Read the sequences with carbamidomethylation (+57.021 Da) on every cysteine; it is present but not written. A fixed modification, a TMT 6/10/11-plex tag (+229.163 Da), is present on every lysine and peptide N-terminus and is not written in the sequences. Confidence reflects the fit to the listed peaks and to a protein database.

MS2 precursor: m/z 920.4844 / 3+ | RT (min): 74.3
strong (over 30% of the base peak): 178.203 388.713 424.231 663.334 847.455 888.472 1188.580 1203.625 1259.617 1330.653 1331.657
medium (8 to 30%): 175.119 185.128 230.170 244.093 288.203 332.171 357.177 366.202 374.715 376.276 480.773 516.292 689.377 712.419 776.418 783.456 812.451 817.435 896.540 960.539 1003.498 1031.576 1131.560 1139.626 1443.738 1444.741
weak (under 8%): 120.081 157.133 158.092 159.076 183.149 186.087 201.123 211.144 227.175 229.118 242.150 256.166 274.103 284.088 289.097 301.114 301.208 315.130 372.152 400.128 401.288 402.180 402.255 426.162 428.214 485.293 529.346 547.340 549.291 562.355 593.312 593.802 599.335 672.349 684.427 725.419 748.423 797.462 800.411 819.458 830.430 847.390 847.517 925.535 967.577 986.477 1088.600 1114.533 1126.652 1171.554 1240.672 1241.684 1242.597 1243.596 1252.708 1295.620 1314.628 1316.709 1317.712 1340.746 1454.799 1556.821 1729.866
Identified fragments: y1+ +R 175.12; y2+ +L 288.20; y3+ +L 401.29; y4+ +Q 529.35; y5+ +C 689.38; y6+ +Q 817.44; y7+ +A 888.47; y8+ +D 1003.50; y9+ +Q 1131.56; y10+ +G 1188.58; y11+ +A 1259.62; y12+ +A 1330.65; y13+ +L 1443.74; y14+ +I 1556.82; b1+ +A 301.21; b2+ +T 402.26; b3+ +M(ox) 549.29; b4+ +N 663.33; b5+ +L 776.42; b6+ +A 847.46; b7+ +L 960.54; b8+ +A 1031.58; b9+ +G 1088.60; b10+ +D 1203.63; b11+ +I 1316.71; y1-NH3+ 158.09; y5-NH3+ 672.35; y6-NH3+ 800.41; y8-NH3+ 986.48; y9-NH3+ 1114.53; y10-NH3+ 1171.55; y11-NH3+ 1242.60; b3-CH4SO+ 485.29; b4-CH4SO+ 599.34; b5-CH4SO+ 712.42; b6-CH4SO+ 783.46; b6-NH3+ 830.43; b7-CH4SO+ 896.54; b8-CH4SO+ 967.58; b10-CH4SO+ 1139.63; b11-CH4SO+ 1252.71; a5+ 748.42; a6+ 819.46; int. LA-CO 157.13; int. LA 185.13; int. GQ 186.09; int. DI-CO 201.12; int. IL 227.18; int. DI 229.12; int. QL 242.15; int. QD 244.09; int. ALA 256.17; int. QC 289.10; int. GQD 301.11; int. QDA 315.13; int. LAGD 357.18; int. AGQD 372.15; int. CQL 402.18; tag ion 230.17; y11-NH3+ iso1 1243.60; b11+ iso1 1317.71; y12+ iso1 1331.66; y13+ iso1 1444.74
Likeliest peptide: ATM(ox)NLALAGDILAAGQDAQCQLLR
Reliability: secure
PTMs: oxidation on M3
Calculated monoisotopic mass: 2758.4309 Da
Explained intensity: 73%
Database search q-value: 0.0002
Taxon: Mus musculus
Observed mass: 2758.431 Da
Order not fixed by the main ion series: none

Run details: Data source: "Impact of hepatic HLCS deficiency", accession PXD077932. The sample analysed here came from Mus musculus. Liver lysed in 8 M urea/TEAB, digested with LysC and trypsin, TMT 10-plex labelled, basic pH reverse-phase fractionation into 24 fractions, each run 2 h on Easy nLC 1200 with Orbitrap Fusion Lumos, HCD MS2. Recorded for this sample: run type: fraction series; material: liver; genotype: Hlcs floxed; time: 24 h fasted; tmt mix: eGFP-injected control and iCre-injected Hlcs liver knockout; fraction: 6. The peptides result from digestion with trypsin. The fragmentation method was HCD, and the measurements were made on Orbitrap Fusion Lumos.